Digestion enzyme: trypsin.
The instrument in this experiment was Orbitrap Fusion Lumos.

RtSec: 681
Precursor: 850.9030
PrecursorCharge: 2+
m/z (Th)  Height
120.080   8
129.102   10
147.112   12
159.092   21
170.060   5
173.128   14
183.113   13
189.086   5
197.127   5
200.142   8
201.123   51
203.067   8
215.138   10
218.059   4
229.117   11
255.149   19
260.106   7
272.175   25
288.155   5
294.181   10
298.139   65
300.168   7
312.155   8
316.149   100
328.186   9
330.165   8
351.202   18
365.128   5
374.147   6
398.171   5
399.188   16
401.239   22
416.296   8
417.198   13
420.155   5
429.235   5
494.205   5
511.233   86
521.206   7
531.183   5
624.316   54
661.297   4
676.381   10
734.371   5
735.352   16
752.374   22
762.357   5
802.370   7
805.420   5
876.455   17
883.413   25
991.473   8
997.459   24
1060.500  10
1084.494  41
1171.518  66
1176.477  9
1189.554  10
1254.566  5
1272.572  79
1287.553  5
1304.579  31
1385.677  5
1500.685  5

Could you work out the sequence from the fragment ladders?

A neutral mass of 1699.791 Da follows from the precursor at m/z 850.9030 with charge 2+.

The y series goes from the C-terminus, and its starting value is water plus a proton (19.018):
y1 147.112: +128.094 = K
y2 294.181: +147.069 = F
y3 351.202: +57.021 = G
y4 511.233: +160.031 = C(+57.02)
y5 624.316: +113.083 = L/I
y6 752.374: +128.058 = Q
y7 883.413: +131.039 = M
y8 997.459: +114.046 = N
y9 1084.494: +87.035 = S
y10 1171.518: +87.024 = S
y11 1272.572: +101.054 = T
y13 1500.685: +228.113 = a gap, perhaps D + L/I, or E + V, or M + P
How far from the last y ion to MH+? 200.11 = a gap, perhaps L/I + S, or T + V

b series, N-terminal end first, starting from the mass of a proton (1.007):
b2 201.123: +200.116 = a gap, perhaps L/I + S, or T + V
b3 316.149: +115.026 = D
b4 429.235: +113.086 = L/I

Reading, N- to C-terminus: [gap 200.116]DLTSSNMQLC(cam)GFK (unresolved stretches are given as masses). I and L are not distinguished.

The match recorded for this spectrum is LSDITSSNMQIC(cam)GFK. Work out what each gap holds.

LS weighs 200.116, for the gap of 200.116.
Peptide mass: 1699.791 Da (calculated).

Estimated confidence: 99%
Identified fragments: 147.112 is y1, 294.181 is y2, 351.202 is y3, 511.233 is y4, 624.316 is y5, 752.374 is y6, 883.413 is y7, 997.459 is y8, 1084.494 is y9, 1171.518 is y10, 1272.572 is y11, 1500.685 is y13, 201.123 is b2, 316.149 is b3, 429.235 is b4, 129.102 is y1-H2O, 494.205 is y4-NH3, 735.352 is y6-NH3, 1254.566 is y11-H2O, 183.113 is b2-H2O, 298.139 is b3-H2O, 173.128 is a2, 288.155 is a3, 401.239 is a4, 189.086 is int TS, 197.127 is int IT-H2O, 203.067 is int SD, 215.138 is int IT, 218.059 is int C(cam)G, 229.117 is int DI, 260.106 is int MQ, 312.155 is int DIT-H2O, 330.165 is int DIT, 365.128 is int C(cam)GF, 374.147 is int NMQ, 417.198 is int SDIT, 420.155 is int SSNM, 120.080 is imm F